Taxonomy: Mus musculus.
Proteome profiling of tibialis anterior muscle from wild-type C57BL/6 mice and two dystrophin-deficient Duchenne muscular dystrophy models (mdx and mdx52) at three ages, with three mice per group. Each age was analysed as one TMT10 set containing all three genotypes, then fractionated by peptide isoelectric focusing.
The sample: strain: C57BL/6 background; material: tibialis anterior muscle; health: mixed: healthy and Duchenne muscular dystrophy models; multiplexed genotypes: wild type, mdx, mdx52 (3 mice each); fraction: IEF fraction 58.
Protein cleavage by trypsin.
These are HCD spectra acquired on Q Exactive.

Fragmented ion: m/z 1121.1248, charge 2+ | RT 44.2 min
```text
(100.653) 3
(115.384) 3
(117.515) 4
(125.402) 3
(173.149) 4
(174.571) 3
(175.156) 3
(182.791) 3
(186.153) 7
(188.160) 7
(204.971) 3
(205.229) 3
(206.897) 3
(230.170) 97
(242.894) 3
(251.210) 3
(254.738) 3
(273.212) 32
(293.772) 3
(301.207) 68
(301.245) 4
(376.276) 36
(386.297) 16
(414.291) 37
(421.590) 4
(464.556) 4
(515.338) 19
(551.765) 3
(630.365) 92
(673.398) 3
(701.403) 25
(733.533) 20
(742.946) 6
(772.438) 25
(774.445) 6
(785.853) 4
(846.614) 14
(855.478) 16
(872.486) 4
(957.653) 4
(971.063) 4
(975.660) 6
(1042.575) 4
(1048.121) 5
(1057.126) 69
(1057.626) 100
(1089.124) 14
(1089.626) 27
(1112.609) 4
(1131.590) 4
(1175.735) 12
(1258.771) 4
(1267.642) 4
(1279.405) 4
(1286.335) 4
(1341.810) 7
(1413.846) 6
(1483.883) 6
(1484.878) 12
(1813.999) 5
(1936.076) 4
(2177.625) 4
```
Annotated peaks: intact tag (230.17); b(4) (630.37); b(1) (301.21); b(2) (414.29); y(1) (376.28); a(1) (273.21); parent-CH4SO++ isotope (1089.63); b(6) (772.44); b(5) (701.40); y(2) (733.53); b(3) (515.34); b(7)-CH4SO (855.48); a(2) (386.30); y(3) (846.61); parent-CH4SO++ (1089.12); y(6) (1175.74); y(4) (975.66); y(7)-CH4SO (1258.77); parent-NH3++ (1112.61); y(4)-H2O (957.65)
Possible peptides:
* [+229.1629]-AITDAAM[+15.9949]M[+15.9949]AEELK[+229.1629]K[+229.1629]	secure
Chemical formula: C88[13C]12H172N19[15N]3O30S2
Precursor mass error: -0.6 ppm
Intensity explained: 62%
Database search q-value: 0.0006
Measured neutral mass: 2240.235 Da